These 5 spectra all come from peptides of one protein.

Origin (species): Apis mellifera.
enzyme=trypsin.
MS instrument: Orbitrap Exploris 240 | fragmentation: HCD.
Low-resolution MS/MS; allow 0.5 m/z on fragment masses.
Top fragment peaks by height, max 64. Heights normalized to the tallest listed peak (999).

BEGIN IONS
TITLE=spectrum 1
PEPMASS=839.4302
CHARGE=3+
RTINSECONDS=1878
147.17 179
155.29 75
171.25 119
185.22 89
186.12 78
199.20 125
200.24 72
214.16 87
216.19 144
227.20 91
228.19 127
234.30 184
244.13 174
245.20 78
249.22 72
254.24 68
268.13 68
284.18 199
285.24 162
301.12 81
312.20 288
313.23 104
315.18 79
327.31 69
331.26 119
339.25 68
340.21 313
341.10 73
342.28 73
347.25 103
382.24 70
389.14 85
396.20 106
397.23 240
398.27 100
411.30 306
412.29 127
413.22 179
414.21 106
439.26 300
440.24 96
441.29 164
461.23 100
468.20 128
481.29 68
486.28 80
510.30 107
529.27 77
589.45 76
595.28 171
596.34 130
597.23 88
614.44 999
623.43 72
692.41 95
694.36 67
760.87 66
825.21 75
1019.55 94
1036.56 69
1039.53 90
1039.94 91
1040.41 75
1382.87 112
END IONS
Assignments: y1 147.17, y2 234.30, y3 347.25, y4 461.23, y5 589.45, y12 1382.87, y14²⁺ 825.21, y18²⁺ 1039.94, b2 227.20, b3 340.21, b4 439.26, b12²⁺ 694.36, y2-H2O 216.19, b18-H2O²⁺ 1019.55, a2 199.20, a3 312.20, a4 411.30, a5 510.30, b4 M+1 440.24
ID: [-17.0265]-QDIVVNTDEHPRPQTTLQNLSK (0.99)

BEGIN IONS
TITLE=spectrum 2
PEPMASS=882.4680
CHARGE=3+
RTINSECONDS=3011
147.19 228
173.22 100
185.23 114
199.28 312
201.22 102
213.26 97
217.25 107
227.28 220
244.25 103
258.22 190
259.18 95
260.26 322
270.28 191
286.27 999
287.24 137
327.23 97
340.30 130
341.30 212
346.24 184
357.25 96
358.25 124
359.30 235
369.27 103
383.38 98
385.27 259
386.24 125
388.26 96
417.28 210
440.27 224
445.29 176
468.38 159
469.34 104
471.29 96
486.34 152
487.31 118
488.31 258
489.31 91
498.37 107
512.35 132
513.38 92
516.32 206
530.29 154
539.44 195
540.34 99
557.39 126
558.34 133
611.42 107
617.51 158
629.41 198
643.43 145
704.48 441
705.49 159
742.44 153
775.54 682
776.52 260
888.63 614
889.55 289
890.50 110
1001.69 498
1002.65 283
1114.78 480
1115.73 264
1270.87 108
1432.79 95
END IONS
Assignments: y1 147.19, y2 260.26, y3 359.30, y4 488.31, y5 617.51, y6 704.48, y7 775.54, y7²⁺ 388.26, y8 888.63, y9 1001.69, y10 1114.78, y12 1270.87, b2 173.22, b3 286.27, b4 385.27, b5 486.34, b6 557.39, b17 1432.79, y3-H2O 341.30, b5-H2O 468.38, b6-H2O 539.44, a3 258.22, a4 357.25, y4 M+1 489.31, y6 M+1 705.49, y7 M+1 776.52, y8 M+1 889.55, y9 M+1 1002.65, y10 M+1 1115.73
ID: DGLVTAGSSSGISDGAGVIILASEEVIK (0.99)

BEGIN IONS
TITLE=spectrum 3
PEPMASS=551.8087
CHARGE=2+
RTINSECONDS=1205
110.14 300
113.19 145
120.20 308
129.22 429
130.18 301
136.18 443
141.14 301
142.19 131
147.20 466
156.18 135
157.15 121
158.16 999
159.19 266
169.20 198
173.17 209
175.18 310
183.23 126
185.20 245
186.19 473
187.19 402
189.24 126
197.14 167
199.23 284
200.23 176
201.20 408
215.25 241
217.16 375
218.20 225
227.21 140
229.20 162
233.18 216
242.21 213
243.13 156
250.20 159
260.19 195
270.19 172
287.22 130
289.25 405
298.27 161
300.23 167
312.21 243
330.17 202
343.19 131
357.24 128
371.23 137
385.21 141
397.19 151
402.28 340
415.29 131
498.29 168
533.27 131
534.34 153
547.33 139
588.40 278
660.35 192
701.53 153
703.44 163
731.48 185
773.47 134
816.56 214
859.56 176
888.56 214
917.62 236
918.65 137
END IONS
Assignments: y1 147.20, y2 218.20, y3 289.25, y6 588.40, y7 701.53, y8 816.56, y9 917.62, b2 186.19, b3 287.22, y1-H2O 129.22, y2-NH3 201.20, b2-NH3 169.20, b3-NH3 270.19, b4-NH3 385.21, b5-NH3 498.29, a2 158.16, b4 or y4 402.28, y9 M+1 918.65
ID: NATDLSVIAAK (0.99)

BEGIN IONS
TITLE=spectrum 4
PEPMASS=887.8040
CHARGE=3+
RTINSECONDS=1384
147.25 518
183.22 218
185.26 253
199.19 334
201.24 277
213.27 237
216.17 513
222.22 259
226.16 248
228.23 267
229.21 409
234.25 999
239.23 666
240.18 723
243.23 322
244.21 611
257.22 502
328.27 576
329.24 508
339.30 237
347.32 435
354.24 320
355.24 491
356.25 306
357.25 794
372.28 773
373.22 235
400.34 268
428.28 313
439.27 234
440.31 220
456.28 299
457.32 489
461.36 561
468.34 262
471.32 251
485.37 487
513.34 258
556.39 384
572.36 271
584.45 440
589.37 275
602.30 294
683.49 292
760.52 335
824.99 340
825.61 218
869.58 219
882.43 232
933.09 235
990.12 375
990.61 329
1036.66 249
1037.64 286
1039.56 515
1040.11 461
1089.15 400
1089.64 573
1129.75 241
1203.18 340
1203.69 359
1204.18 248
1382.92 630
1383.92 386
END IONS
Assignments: y1 147.25, y2 234.25, y3 347.32, y4 461.36, y5 589.37, y10 1129.75, y12 1382.92, y13²⁺ 760.52, y14²⁺ 824.99, y16²⁺ 933.09, y17²⁺ 990.12, y18²⁺ 1039.56, y19²⁺ 1089.15, y21²⁺ 1203.18, b2 257.22, b3 372.28, b4 485.37, b4²⁺ 243.23, b5 584.45, b6 683.49, b2-H2O 239.23, b2-NH3 240.18, b3-H2O 354.24, b3-NH3 355.24, b4-NH3 468.34, a2 229.21, b3 M+1 373.22, y12 M+1 1383.92
ID: KQDIVVNTDEHPRPQTTLQNLSK (0.99)

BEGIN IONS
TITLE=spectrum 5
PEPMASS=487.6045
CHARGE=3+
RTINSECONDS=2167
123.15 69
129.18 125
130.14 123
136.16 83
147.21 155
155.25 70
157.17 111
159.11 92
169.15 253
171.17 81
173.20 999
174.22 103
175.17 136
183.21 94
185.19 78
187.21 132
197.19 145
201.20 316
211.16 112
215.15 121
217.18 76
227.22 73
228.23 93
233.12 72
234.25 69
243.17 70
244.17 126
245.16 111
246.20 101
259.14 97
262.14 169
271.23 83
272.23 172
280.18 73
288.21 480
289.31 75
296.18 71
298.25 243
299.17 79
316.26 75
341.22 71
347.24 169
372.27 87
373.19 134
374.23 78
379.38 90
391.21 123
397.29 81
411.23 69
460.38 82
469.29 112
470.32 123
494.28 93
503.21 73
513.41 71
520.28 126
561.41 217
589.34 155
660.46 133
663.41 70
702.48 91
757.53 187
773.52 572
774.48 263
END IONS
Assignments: y1 147.21, y2 246.20, y3 347.24, y4 460.38, y5 561.41, y6 660.46, y7 757.53, y7²⁺ 379.38, b2 262.14, b3 391.21, b4 520.28, y1-H2O 129.18, y2-H2O 228.23, b2-H2O 244.17, b3-H2O 373.19, b4-NH3 503.21
ID: FNEEIAPVTITVK (0.98)

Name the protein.
3-ketoacyl-CoA thiolase, mitochondrial (408291, A0A7M7R2I6).

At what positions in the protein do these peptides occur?
NATDLSVIAAK (29-39), FNEEIAPVTITVK (201-213), KQDIVVNTDEHPRPQTTLQNLSK (214-236), QDIVVNTDEHPRPQTTLQNLSK (215-236), DGLVTAGSSSGISDGAGVIILASEEVIK (244-271).

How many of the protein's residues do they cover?
The covered part amounts to 75 of 399 residues (19%).